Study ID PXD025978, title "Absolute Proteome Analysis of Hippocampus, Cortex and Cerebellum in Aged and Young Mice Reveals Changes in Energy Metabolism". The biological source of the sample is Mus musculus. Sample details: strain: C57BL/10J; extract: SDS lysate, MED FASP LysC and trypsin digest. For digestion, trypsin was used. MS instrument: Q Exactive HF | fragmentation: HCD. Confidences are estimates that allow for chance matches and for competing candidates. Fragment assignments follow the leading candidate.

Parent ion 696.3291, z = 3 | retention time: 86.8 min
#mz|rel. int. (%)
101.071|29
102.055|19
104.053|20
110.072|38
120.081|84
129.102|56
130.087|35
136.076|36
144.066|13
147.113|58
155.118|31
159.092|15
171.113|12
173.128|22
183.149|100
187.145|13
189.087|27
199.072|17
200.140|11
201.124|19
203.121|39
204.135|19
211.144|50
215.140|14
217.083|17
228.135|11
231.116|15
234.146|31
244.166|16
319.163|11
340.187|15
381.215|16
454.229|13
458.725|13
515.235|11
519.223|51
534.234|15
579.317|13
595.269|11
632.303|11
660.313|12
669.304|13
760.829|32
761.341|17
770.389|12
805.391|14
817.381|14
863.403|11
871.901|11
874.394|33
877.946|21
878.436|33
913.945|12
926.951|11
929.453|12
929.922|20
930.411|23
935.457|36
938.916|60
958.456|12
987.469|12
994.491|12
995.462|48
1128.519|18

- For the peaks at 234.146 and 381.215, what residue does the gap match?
  That is a gap of 147.069, so it matches phenylalanine (F) (residue mass 147.068).

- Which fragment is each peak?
  101.07 Imm-Q
102.06 Imm-E
104.05 Imm-M
120.08 Imm-F
129.10 y1-18
130.09 y1-17
147.11 y1
173.13 LS-28 internal
183.15 a2
200.14 NL-28 internal
201.12 LS internal
211.14 b2
228.14 NL internal
234.15 y2
340.19 b3
381.22 y3
454.23 b4
760.83 y12^2+
817.38 y13^2+
874.39 y14^2+
930.41 y15-17^2+
938.92 y15^2+
995.46 y16^2+

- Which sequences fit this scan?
  PLENLSDEDRFMMQFSK
Match probability: 0.99

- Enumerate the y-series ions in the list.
  y1, y2, y3, y12, y13, y14, y15 and y16.

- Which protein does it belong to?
  Formin-like protein 2 (Fmnl2, A2APV2), residues 757 to 773.

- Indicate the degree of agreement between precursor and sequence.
  The theoretical m/z is 696.3239, which gives an error of +7.4 ppm.